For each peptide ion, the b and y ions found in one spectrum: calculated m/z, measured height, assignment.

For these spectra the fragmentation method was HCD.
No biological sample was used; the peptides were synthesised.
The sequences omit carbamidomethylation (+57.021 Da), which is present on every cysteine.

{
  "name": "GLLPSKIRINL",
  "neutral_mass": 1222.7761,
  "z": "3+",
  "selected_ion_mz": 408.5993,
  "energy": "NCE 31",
  "peak_mz": [132.10,171.11,422.27,470.80,515.33,628.41,756.51,843.54,940.59],
  "y": [15.5,25.7,14.6,94.4,16.9,39.5,30.0,100.0,20.9],
  "annotation": ["y1","b2","y7++","y8++","y4","y5","y6","y7","y8"]
}

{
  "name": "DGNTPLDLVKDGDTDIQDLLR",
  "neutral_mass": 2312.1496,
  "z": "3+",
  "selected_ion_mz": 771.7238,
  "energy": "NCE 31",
  "peak_mz": [173.06,175.12,287.10,288.20,379.23,388.15,401.29,516.31,644.37,694.85,744.39,757.46,800.93,826.39,858.44,872.48,914.99,925.46,963.51,973.53,1014.04,1088.56,1145.58,1260.61,1388.70,1487.77],
  "y": [14.7,12.4,31.1,4.2,2.0,35.4,18.5,15.8,33.7,23.8,13.4,23.8,11.6,2.3,25.0,14.7,15.2,1.4,100.0,20.8,11.8,5.2,20.7,30.8,24.0,6.6],
  "annotation": ["b2","y1","b3","y2","y6++","b4","y3","y4","y5","y12++","y13++","y6","y14++","b8","y15++","y7","y16++","b9","y17++","y8","y18++","y9","y10","y11","y12","y13"]
}

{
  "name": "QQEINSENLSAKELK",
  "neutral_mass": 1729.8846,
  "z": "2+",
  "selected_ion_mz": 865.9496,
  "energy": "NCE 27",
  "peak_mz": [147.11,257.12,260.20,386.17,389.24,499.25,517.33,588.37,613.29,616.83,673.37,675.40,736.35,737.89,788.49,792.90,801.92,829.37,902.53,1031.57,1118.61,1232.65,1345.73,1474.77],
  "y": [15.7,39.6,34.0,40.5,23.7,17.4,17.6,18.1,6.2,13.2,16.6,48.7,10.3,25.3,12.0,19.2,16.5,4.2,43.0,20.8,49.8,100.0,36.7,39.4],
  "annotation": ["y1","b2","y2","b3","y3","b4","y4","y5","b5","y11++","y12++","y6","b13++","y13++","y7","b14++","y14++","b7","y8","y9","y10","y11","y12","y13"]
}

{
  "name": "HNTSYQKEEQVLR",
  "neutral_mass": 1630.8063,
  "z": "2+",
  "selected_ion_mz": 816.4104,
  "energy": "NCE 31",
  "peak_mz": [175.12,252.11,288.20,353.16,440.19,515.33,603.25,640.34,644.37,690.86,731.31,747.88,773.42,859.41,901.51,1029.57,1117.49,1192.63,1279.66,1380.71,1494.75],
  "y": [20.0,100.0,4.8,13.3,7.9,13.5,4.1,10.1,17.4,10.1,9.3,80.8,29.6,3.2,29.9,29.8,4.6,25.9,36.0,58.5,19.5],
  "annotation": ["y1","b2","y2","b3","b4","y4","b5","y10++","y5","y11++","b6","y12++","y6","b7","y7","y8","b9","y9","y10","y11","y12"]
}

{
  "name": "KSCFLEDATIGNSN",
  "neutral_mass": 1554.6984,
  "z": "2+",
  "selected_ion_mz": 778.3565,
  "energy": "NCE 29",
  "peak_mz": [133.06,216.13,220.09,334.14,376.16,391.16,440.70,476.22,504.24,523.23,526.74,605.29,611.79,636.32,668.81,676.33,712.33,765.36,791.35,880.39,951.42,1052.47,1165.56,1222.58,1336.62],
  "y": [30.4,4.6,100.0,17.6,8.7,36.1,2.8,4.0,35.7,13.1,10.9,12.0,4.6,29.6,2.6,3.8,35.3,29.6,3.8,27.7,33.3,66.9,57.8,18.5,12.3],
  "annotation": ["y1","b2","y2","y3","b3","y4","b7++","b8++","y5","b4","b9++","y6","b11++","b5","b12++","y7","b13++","b6","y8","b7","b8","b9","b10","b11","b12"]
}

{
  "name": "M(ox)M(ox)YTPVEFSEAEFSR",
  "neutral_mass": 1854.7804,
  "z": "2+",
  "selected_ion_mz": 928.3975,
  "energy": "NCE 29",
  "peak_mz": [175.12,262.15,295.08,409.22,458.14,538.26,559.19,609.30,649.31,699.83,738.34,755.31,825.37,884.35,972.44,1031.42,1101.48,1200.55,1297.61,1398.65,1561.72],
  "y": [1.8,2.2,36.6,6.0,15.6,3.0,18.4,7.2,5.3,1.5,2.9,1.2,9.5,0.6,13.8,0.5,16.6,3.9,100.0,19.0,14.1],
  "annotation": ["y1","y2","b2","y3","b3","y4","b4","y5","y11++","y12++","y6","b6","y7","b7","y8","b8","y9","y10","y11","y12","y13"]
}